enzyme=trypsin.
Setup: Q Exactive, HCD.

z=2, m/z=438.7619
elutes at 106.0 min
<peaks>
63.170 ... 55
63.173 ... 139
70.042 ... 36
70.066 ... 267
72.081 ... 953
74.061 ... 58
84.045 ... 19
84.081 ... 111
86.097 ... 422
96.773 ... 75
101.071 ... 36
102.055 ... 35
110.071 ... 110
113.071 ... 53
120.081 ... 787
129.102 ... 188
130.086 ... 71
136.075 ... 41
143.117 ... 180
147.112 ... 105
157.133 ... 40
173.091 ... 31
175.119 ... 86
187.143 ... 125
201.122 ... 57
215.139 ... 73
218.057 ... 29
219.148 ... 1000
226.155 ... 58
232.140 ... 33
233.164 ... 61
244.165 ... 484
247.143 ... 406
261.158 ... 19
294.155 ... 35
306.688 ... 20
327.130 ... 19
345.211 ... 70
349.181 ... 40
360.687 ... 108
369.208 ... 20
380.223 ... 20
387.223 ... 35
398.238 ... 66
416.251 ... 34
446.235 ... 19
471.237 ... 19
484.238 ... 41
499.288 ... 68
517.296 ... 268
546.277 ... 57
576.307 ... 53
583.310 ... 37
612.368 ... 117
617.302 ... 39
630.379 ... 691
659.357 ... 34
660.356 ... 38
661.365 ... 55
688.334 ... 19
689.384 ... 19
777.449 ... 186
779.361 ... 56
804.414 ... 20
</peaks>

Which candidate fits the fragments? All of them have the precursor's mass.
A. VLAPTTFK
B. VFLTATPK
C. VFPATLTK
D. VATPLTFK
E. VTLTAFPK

B fits best. Matching the b and y ions to the spectrum gives 2 for A, 8 for B, 4 for C, 3 for D and 4 for E.

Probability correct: 0.99
Labelled peaks:
| m/z | ion |
|---|---|
| 70.066 | immonium P |
| 72.081 | immonium V |
| 74.061 | immonium T |
| 84.081 | immonium K-NH3 |
| 86.097 | immonium L/I |
| 120.081 | immonium F |
| 129.102 | y1-H2O+ |
| 130.086 | y1-NH3+ |
| 147.112 | y1+ |
| 173.091 | TA internal |
| 187.143 | LT-CO internal |
| 215.139 | LT internal |
| 219.148 | a2+ |
| 226.155 | y2-H2O+ |
| 233.164 | FL-CO internal |
| 244.165 | y2+ |
| 247.143 | b2+ |
| 261.158 | FL internal |
| 306.688 | y6-H2O++ |
| 345.211 | y3+ |
| 380.223 | y7-H2O++ |
| 387.223 | LTAT internal |
| 398.238 | y4-H2O+ |
| 416.251 | y4+ |
| 499.288 | y5-H2O+ |
| 517.296 | y5+ |
| 612.368 | y6-H2O+ |
| 630.379 | y6+ |
| 777.449 | y7+ |